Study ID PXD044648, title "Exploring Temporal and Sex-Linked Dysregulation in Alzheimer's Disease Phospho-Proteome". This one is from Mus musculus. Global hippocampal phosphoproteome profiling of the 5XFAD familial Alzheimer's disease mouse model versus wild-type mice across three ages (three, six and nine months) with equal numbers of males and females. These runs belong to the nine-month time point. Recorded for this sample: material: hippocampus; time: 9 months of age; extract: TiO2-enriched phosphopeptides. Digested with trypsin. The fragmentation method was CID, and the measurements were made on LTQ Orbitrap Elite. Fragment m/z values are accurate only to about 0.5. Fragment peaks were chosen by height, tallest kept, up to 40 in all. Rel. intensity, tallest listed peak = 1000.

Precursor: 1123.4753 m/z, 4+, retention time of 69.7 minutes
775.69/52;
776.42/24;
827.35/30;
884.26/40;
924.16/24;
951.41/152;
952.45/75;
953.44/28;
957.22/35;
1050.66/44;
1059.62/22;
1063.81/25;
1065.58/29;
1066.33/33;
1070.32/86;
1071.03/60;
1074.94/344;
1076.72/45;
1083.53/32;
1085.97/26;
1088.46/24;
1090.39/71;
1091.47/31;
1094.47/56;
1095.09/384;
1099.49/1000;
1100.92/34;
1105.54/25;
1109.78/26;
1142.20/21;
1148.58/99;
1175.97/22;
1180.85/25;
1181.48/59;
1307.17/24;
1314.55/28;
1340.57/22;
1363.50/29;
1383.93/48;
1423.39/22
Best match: no reliable match
Measured neutral mass: 4489.872 Da